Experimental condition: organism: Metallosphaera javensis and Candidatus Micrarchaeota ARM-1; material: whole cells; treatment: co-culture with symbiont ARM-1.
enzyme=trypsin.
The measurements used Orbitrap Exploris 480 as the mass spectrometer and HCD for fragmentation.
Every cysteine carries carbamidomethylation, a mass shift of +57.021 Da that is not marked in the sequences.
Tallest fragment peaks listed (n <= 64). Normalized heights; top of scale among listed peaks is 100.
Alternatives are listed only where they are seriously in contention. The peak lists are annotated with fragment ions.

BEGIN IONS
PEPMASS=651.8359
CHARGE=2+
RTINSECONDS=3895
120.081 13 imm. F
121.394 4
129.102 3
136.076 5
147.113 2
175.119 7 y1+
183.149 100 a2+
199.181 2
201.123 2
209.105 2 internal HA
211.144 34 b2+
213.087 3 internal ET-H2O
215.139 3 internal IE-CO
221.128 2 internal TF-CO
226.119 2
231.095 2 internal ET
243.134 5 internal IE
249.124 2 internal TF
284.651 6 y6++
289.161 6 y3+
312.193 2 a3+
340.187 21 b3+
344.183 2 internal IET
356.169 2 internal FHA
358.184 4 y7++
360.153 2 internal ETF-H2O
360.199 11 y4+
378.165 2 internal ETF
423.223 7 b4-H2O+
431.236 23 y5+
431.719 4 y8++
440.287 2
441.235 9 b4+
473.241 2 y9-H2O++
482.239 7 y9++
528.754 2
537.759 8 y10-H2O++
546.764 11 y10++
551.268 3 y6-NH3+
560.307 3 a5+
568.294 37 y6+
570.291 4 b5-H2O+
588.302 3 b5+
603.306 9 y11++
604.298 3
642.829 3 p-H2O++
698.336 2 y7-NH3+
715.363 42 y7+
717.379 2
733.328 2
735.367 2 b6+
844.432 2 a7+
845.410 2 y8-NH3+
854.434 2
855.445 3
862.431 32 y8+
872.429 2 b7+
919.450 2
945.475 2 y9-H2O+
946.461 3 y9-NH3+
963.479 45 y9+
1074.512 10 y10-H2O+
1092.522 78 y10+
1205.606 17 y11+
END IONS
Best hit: PIETFFHAAGGR
Certainty: 99%
PTMs: none
Chemical formula: C60H87N17O16
Precursor mass error: +4.3 ppm
Share of listed intensity explained: 94%
Precursor neutral mass: 1301.657 Da
Termini: one end was not made by the enzyme
Residues whose order the peaks leave open: none